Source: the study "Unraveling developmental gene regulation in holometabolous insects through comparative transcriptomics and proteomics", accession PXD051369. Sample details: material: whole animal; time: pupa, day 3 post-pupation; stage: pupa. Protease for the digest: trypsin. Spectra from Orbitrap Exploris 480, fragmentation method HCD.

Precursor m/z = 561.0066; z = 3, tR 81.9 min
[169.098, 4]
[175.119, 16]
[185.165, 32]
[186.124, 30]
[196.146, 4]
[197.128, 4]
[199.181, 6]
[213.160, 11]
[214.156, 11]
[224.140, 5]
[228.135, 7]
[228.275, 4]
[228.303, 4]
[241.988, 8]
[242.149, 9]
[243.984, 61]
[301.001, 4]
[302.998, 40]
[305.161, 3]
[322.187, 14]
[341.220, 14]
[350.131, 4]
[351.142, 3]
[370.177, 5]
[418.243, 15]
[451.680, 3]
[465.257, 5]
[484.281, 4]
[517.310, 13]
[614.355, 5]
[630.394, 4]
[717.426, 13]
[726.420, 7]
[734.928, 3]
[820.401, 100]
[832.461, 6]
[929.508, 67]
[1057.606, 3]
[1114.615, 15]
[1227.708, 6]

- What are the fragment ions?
  175.119 is y1 +R, 418.243 is y4 +SGV, 517.310 is y5 +V, 630.394 is y6 +I, 717.426 is y7 +S, 832.461 is y8 +D, 929.508 is y9 +P, 465.257 is y9^2, 1057.606 is y10 +K, 1114.615 is y11 +G, 1227.708 is y12 +I, 614.355 is y12^2, 734.928 is y14^2 +QL, 213.160 is b2 +IV, 341.220 is b3 +Q, 726.420 is y14-17^2, 185.165 is a2, 186.124 is internal-GK, 214.156 is internal-QL-28, 228.135 is internal-VQ, 242.149 is internal-QL

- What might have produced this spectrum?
  IVQLIGKPDSIVSGVR 99%

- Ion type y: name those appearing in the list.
  y1, y4, y5, y6, y7, y8, y9, y10, y11, y12 and y14.

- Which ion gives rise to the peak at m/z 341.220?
  m/z 341.220: b3, the first 3 residues (IVQ), charge 1+.

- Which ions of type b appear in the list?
  b2 and b3.

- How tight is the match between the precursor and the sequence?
  By calculation the m/z is 561.0051, which means an error of +2.7 ppm.